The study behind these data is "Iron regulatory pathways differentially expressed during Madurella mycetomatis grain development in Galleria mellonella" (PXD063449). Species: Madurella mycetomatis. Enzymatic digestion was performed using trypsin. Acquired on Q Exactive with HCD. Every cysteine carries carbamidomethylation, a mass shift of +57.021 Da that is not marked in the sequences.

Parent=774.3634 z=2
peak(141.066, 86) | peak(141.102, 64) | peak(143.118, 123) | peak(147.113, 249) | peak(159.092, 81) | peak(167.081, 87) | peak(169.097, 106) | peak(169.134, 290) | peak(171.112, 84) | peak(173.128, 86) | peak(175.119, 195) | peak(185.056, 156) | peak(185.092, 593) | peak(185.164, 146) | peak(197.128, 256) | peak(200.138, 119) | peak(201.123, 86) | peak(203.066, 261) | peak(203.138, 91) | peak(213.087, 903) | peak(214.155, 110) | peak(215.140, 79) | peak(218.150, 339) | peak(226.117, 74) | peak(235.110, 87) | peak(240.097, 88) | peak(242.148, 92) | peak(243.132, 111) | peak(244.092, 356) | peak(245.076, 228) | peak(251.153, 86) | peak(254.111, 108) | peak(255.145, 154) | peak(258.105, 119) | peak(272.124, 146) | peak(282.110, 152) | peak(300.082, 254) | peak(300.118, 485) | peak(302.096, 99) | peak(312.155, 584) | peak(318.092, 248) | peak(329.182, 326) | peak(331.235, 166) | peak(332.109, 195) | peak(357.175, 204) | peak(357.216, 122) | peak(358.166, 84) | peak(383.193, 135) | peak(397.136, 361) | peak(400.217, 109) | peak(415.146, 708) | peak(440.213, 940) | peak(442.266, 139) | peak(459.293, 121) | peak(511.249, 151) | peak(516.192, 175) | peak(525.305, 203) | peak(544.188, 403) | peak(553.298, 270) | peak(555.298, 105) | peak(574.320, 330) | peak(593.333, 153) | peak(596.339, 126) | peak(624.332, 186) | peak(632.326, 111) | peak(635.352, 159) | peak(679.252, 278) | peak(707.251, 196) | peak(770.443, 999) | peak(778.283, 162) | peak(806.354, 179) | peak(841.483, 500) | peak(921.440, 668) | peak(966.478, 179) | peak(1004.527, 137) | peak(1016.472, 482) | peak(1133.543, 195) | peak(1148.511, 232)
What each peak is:
| m/z | ion |
|---|---|
| 147.113 | y1 +K |
| 218.150 | y2 +A |
| 331.235 | y3 +I |
| 459.293 | y4 +Q |
| 574.320 | y5 +D |
| 770.443 | y7 +PV |
| 841.483 | y8 +A |
| 213.087 | b2 +PD |
| 300.118 | b3 +S |
| 415.146 | b4 +D |
| 544.188 | b5 +E |
| 707.251 | b6 +Y |
| 778.283 | b7 +A |
| 200.138 | y2-H2O |
| 201.123 | y2-NH3 |
| 442.266 | y4-NH3 |
| 282.110 | b3-H2O |
| 397.136 | b4-H2O |
| 185.092 | a2 |
| 272.124 | a3 |
| 516.192 | a5 |
| 679.252 | a6 |
| 300.082 | int(DSD-H2O) |
| 312.155 | int(PVD) |
| 318.092 | int(DSD) |
| 332.109 | int(SDE) |
| 357.175 | int(DQI) |
| 383.193 | int(APVD) |
| 440.213 | int(PVDQ) |
| 553.298 | int(PVDQI) |
| 624.332 | int(PVDQIA) |
Leading candidate: PDSDEYAPVDQIAK, 99%
Chemical formula: C67H102N16O26
Calculated mass: 1546.7151 Da
Error: -1.9 ppm
Cleavages seen: 11 of 13
From protein: Sulfate adenylyltransferase (MET3, A0A175WGJ7)
Position in protein: 337-350
Residues whose order the peaks leave open: P1-D2, P8-V9